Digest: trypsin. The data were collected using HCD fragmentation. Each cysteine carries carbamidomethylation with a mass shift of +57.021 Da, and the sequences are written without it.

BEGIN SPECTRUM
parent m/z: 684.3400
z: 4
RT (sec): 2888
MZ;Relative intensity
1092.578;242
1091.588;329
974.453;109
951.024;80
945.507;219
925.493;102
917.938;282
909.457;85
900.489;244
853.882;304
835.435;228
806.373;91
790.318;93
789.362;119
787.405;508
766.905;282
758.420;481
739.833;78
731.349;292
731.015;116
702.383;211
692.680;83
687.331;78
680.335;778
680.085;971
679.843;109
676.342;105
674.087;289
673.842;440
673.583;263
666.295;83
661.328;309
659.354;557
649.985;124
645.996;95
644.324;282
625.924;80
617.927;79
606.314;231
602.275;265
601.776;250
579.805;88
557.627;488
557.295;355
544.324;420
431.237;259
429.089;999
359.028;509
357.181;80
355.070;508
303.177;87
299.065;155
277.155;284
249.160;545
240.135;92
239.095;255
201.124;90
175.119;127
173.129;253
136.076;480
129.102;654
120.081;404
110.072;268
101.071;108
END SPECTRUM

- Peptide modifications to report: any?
  Yes. Reportable: carbamylation on the N-terminus.

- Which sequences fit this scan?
  (carb)-SNREEMKFHEFVEKLQDIQQR
Match probability: 98%

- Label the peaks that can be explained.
  680.085 = p-NH3(4+), 680.335 = p-NH3(4+) 13C, 659.354 = y5, 787.405 = y6, 557.627 = y13(3+) 13C, 544.324 = y4, 120.081 = imm F, 557.295 = y13(3+), 853.882 = b13(2+), 731.349 = b17(3+) 13C, 766.905 = y12(2+), 917.938 = b14(2+), 110.072 = imm H, 602.275 = b9(2+) 13C, 431.237 = y3, 601.776 = b9(2+), 900.489 = y7, 606.314 = y14(3+), 835.435 = y13(2+), 702.383 = y11(2+), 175.119 = y1, 649.985 = b15(3+), 789.362 = b12(2+), 731.015 = b17(3+), 974.453 = b15(2+), 679.843 = p-H2O(4+), 101.071 = imm Q, 790.318 = b6, 303.177 = y2, 692.680 = b16(3+), 666.295 = b10(2+), 739.833 = b11(2+)

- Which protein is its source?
  Hypoxia-inducible factor 1-alpha inhibitor (HIF1AN, Q9NWT6), residues 118 to 138.

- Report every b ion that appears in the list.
  b6, b9, b10, b11, b12, b13, b14, b15, b16 and b17.

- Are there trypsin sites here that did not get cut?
  3, on the C-terminal side of R3, K7 and K14.

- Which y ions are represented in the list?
  y1, y2, y3, y4, y5, y6, y7, y11, y12, y13 and y14.